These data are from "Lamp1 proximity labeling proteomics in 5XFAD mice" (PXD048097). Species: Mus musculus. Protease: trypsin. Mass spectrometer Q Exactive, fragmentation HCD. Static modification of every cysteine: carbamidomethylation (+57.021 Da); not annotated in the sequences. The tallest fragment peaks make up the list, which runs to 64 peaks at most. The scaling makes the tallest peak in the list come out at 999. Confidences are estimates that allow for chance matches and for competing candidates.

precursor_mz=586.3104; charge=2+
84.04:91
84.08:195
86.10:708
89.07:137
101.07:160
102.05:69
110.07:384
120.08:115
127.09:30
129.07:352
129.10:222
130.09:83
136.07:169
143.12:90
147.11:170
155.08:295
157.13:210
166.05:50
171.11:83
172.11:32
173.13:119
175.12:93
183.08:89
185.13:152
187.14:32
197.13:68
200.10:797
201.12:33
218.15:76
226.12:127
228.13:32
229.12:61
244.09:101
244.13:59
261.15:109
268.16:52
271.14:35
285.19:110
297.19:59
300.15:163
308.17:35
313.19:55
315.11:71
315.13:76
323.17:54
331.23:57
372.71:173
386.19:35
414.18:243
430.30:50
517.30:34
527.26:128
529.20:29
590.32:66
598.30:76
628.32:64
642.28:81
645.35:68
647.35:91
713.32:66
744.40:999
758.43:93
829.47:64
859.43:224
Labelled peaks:
m/z 147.11: y1
m/z 218.15: y2
m/z 331.23: y3
m/z 430.30: y4
m/z 647.35: y6
m/z 744.40: y7
m/z 372.71: y7++
m/z 859.43: y8
m/z 129.07: b2
m/z 200.10: b3
m/z 313.19: b4
m/z 129.10: y1-H2O
m/z 130.09: y1-NH3
m/z 201.12: y2-NH3
m/z 101.07: a2
m/z 172.11: a3
m/z 285.19: a4
m/z 127.09: int(PG-CO)
m/z 155.08: int(PG)
m/z 157.13: int(AL-CO)
m/z 185.13: int(AL)
m/z 229.12: int(LD)
m/z 300.15: int(ALD)
m/z 315.11: int(PGC)
m/z 414.18: int(PGCV)
m/z 527.26: int(PGCVI)
m/z 598.30: int(PGCVIA)
m/z 84.08: immonium K-NH3
m/z 86.10: immonium L/I
Ranked matches:
  GAALDPGCVIAK: 0.99
Molecular formula: C50H86N14O16S | Precursor mass error: -0.4 ppm | Backbone bonds with an ion: 9 of 11 | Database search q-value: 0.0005 | From protein: Acetyl-CoA carboxylase 1 (Acaca, Q5SWU9) | Location: 805-816 | Protein's organism: Mus musculus | Precursor neutral mass: 1170.606 Da | Peptide ends: one end was not made by the enzyme